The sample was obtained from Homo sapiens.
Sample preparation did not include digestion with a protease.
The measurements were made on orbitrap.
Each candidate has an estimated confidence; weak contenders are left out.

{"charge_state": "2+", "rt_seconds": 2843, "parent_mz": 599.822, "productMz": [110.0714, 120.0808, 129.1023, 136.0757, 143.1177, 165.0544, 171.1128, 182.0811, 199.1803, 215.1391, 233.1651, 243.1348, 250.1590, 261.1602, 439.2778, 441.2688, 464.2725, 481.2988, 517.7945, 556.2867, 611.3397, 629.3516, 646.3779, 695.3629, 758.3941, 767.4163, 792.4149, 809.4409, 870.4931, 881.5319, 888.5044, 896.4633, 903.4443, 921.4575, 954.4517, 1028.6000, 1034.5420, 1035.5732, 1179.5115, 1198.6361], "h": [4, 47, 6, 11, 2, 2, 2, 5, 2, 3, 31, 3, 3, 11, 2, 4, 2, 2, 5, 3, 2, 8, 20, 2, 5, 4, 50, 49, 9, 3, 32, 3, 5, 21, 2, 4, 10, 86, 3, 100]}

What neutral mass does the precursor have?
A neutral mass of 1197.629 Da follows from (m/z − 1.00728) × 2.

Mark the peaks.
182.0811 (y1 +Y), 556.2867 (y4 +ARF), 809.4409 (y6 +PR), 261.1602 (b2 +FL), 870.4931 (b7), 695.3629 (y5-NH3), 792.4149 (y6-NH3), 921.4575 (y7-NH3), 1034.5420 (y8-NH3), 233.1651 (a2), 1198.6361 (prec), 215.1391 (int LE-CO), 243.1348 (int LE), 481.2988 (int PRAR), 120.0808 (imm(F)), 136.0757 (imm(Y))

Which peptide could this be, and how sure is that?
FLEPRARFY (confidence 0.99)

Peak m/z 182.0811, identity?
m/z 182.0811 is identified as y1, representing the last residue (Y), charge 1+.